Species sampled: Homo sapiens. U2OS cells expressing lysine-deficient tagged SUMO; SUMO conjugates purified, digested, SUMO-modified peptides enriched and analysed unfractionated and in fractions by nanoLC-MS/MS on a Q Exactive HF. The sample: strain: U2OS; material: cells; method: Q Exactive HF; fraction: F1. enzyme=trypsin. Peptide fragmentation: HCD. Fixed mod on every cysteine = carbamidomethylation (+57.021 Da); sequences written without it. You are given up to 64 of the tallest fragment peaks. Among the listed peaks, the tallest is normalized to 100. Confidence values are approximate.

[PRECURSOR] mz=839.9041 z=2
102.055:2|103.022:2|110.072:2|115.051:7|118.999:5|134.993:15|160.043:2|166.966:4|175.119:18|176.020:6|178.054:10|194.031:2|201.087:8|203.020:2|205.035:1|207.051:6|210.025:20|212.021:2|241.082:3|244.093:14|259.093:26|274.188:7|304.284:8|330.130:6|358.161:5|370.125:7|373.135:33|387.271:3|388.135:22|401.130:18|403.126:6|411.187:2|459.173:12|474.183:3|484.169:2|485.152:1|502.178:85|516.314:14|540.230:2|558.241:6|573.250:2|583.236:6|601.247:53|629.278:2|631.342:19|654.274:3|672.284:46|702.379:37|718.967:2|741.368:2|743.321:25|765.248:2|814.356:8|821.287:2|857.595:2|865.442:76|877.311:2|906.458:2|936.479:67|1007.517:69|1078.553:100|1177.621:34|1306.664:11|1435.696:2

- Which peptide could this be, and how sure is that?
  (carb)-AEEEVAAAYADELVR
Certainty: 0.99

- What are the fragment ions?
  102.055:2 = E immonium|103.022:2 = none|110.072:2 = none|115.051:7 = b1|118.999:5 = none|134.993:15 = none|160.043:2 = none|166.966:4 = none|175.119:18 = y1|176.020:6 = none|178.054:10 = none|194.031:2 = none|201.087:8 = none|203.020:2 = none|205.035:1 = none|207.051:6 = none|210.025:20 = none|212.021:2 = none|241.082:3 = int(EE-H2O)|244.093:14 = b2|259.093:26 = int(EE)|274.188:7 = y2|304.284:8 = none|330.130:6 = none|358.161:5 = int(EEV)|370.125:7 = int(EEE-H2O)|373.135:33 = b3|387.271:3 = y3|388.135:22 = int(EEE)|401.130:18 = none|403.126:6 = none|411.187:2 = none|459.173:12 = none|474.183:3 = a4|484.169:2 = b4-H2O|485.152:1 = none|502.178:85 = b4|516.314:14 = y4|540.230:2 = none|558.241:6 = none|573.250:2 = a5|583.236:6 = b5-H2O|601.247:53 = b5|629.278:2 = none|631.342:19 = y5|654.274:3 = b6-H2O|672.284:46 = b6|702.379:37 = y6|718.967:2 = none|741.368:2 = none|743.321:25 = b7|765.248:2 = none|814.356:8 = b8|821.287:2 = none|857.595:2 = none|865.442:76 = y7|877.311:2 = none|906.458:2 = none|936.479:67 = y8|1007.517:69 = y9|1078.553:100 = y10|1177.621:34 = y11|1306.664:11 = y12|1435.696:2 = y13